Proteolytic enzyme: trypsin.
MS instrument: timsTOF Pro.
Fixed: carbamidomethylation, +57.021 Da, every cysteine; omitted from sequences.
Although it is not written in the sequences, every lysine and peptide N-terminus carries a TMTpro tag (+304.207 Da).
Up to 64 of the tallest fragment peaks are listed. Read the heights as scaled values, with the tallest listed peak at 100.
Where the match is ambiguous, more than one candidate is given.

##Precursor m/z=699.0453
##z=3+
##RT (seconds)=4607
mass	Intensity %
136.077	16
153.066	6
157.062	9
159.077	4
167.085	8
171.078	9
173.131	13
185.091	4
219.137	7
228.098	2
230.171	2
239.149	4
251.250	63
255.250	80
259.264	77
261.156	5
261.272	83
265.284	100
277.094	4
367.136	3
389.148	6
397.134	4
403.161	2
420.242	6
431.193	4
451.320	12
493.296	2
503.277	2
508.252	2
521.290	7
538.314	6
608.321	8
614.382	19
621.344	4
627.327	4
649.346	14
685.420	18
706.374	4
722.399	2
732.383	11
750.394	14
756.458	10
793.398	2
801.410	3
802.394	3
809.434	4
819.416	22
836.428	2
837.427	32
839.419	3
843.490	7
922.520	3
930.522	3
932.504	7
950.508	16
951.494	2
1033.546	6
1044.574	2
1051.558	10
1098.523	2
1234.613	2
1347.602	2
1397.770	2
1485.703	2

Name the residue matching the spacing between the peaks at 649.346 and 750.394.
For a gap of 101.048, the match is threonine (T), with residue mass 101.048.

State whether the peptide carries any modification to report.
No modifications to list.

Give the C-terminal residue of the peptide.
K, that is, lysine.

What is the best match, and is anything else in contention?
DTQTSITNSSAAYK
Match confidence: 99%
Next best: none found

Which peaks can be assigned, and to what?
b5+: 837.427
b5-H2O+: 819.416
y2+: 614.382
y3+: 685.420
imm. Y: 136.077
b6+: 950.508
b3+: 649.346
b4+: 750.394
y1+: 451.320
b4-H2O+: 732.383
y4+: 756.458
b7+: 1051.558
y5+: 843.490
b6-H2O+: 932.504
b2+: 521.290
b1+: 420.242
b7-H2O+: 1033.546
a5+: 809.434
y6+: 930.522
a6+: 922.520
b2-H2O+: 503.277
y7+: 1044.574
a4+: 722.399
a2+: 493.296
b9-H2O+: 1234.613

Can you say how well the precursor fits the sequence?
Calculated m/z: 699.0436; error: +2.4 ppm.